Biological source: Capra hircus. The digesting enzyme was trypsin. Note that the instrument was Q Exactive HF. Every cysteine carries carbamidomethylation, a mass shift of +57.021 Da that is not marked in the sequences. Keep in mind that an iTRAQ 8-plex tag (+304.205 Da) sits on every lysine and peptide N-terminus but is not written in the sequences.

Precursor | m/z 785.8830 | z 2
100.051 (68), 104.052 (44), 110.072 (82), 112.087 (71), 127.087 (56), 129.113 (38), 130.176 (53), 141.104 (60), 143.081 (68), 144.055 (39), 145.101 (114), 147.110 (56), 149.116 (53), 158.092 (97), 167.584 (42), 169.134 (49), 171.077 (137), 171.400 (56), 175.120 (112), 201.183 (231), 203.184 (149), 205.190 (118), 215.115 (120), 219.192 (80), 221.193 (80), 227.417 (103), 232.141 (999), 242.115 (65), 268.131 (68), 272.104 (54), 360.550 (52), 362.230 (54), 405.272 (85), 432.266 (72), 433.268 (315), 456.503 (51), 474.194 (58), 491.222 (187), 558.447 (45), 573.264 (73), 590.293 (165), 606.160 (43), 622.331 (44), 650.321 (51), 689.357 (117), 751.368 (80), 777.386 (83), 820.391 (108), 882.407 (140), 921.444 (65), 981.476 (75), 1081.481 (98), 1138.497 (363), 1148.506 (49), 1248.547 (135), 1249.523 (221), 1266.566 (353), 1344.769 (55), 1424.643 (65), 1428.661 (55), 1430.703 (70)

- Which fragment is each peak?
  y1 +R	175.120
y2 +G	232.141
y5 +GSD	491.222
y6 +V	590.293
y7 +V	689.357
y8 +M	820.391
y9 +T	921.444
y10 +C	1081.481
y11 +G	1138.497
b1 +Q	433.268
b3 +GC	650.321
b4 +T	751.368
b5 +M	882.407
b6 +V	981.476
y1-NH3	158.092
y2-NH3	215.115
y5-NH3	474.194
y6-NH3	573.264
a1	405.272
a3	622.331
immonium M	104.052
immonium R-NH3	112.087
immonium R	129.113

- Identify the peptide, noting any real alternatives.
  QGCTMVVGSDGR (near certain, 99%)

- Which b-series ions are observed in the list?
  b1, b3, b4, b5 and b6.

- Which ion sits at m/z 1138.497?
  m/z 1138.497 is identified as y11, representing the last 11 residues (GCTMVVGSDGR), charge 1+.